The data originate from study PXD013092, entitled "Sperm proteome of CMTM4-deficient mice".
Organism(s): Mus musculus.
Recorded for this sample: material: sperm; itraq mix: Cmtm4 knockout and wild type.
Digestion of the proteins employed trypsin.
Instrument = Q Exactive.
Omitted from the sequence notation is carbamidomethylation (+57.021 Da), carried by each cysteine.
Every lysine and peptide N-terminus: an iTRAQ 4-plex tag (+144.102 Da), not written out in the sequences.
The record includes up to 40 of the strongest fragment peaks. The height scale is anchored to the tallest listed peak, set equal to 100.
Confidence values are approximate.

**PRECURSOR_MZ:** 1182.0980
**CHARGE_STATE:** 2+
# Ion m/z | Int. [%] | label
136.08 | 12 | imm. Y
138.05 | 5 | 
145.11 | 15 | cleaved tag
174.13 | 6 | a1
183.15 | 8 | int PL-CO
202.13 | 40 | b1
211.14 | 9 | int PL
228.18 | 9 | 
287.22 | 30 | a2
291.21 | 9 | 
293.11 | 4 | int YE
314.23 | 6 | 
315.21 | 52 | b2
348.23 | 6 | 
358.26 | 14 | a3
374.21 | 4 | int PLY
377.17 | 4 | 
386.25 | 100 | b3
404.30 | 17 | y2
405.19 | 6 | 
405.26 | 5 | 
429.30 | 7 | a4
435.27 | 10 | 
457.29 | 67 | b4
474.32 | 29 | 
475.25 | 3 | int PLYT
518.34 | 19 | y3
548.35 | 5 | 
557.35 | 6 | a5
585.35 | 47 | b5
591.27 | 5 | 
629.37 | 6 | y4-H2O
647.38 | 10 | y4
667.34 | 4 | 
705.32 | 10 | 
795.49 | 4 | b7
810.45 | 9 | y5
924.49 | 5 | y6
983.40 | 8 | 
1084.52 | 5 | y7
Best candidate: GIAAQPLYTGYCNYENKI
How sure: 99%
Alternative assignments: -
PTMs: only the fixed ones
Formula: C101[13C]6H163N25[15N]2O31S
Calculated monoisotopic mass: 2362.1871 Da
Matched intensity: 81%
Cleavages seen: 12 of 17
Source protein: Beta-hexosaminidase subunit beta (Hexb, P20060)
Residues: 519-536
Species: Mus musculus
Precursor neutral mass: 2362.181 Da
Residues whose order the peaks leave open: P6-L7, Y8-Y11, K17-I18